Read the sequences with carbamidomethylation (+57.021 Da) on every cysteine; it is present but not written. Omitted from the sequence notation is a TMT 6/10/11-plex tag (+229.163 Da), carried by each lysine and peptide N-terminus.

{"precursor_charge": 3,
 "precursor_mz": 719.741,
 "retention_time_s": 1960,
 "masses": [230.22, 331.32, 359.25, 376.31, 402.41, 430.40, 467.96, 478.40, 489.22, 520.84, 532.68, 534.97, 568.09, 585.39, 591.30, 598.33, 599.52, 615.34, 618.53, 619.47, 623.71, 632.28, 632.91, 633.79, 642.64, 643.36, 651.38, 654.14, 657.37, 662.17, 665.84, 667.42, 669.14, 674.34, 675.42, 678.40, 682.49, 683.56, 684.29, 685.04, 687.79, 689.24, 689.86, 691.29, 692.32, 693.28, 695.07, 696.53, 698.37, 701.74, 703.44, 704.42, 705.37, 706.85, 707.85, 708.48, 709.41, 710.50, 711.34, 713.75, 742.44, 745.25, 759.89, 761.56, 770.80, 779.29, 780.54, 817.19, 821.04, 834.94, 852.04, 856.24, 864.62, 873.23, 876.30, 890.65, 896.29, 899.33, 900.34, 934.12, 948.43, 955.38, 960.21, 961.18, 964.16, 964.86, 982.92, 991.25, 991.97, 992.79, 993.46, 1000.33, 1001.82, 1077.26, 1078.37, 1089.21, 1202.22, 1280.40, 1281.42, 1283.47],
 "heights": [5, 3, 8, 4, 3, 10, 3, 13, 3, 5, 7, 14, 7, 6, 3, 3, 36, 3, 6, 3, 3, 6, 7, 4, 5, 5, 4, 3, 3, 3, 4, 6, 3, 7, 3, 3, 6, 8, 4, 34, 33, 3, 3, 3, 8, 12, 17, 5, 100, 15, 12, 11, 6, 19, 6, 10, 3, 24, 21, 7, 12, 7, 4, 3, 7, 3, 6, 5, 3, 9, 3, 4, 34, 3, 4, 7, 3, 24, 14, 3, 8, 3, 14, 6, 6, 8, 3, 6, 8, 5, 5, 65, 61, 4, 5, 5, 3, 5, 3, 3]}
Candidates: {"EAPAKLESQAGQQVSR": "99%"}
PTMs: only the fixed ones; Calculated mass: 2156.1955 Da; Explained intensity: 33%; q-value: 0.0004; Protein match: Tuberin (TSC2, P49815); Protein's organism: Homo sapiens; Measured neutral mass: 2156.201 Da; Order not fixed by the main ion series: P3-A4, S8-Q9, G11-Q12, S15-R16
Interpreted peaks: 489.22 y4 | 674.34 y6 | 745.25 y7 | 780.54 y12^2+ | 864.62 y14^2+ | 359.25 b1 | 430.40 b2 | 598.33 b4 | 478.40 b5^2+ | 534.97 b6^2+ | 599.52 b7^2+ | 706.85 b9^2+ | 742.44 b10^2+ | 834.94 b12^2+ | 899.33 b13^2+ | 948.43 b14^2+ | 331.32 a1 | 698.37 b9-H2O^2+ or b9-NH3^2+ | 675.42 y6 iso1

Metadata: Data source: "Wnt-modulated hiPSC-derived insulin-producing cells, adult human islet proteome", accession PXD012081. The sample material stems from Homo sapiens. Recorded for this sample: run type: fraction series; material: hiPSC-derived pancreatic endocrine cells and adult pancreatic islets (mixed in TMT pool); extract: basic pH reversed-phase peptide fraction. Cleavage enzyme: trypsin. MS2 spectra: CID, acquired on Orbitrap Fusion. Fragments were measured at unit resolution, so match them within 0.5 m/z.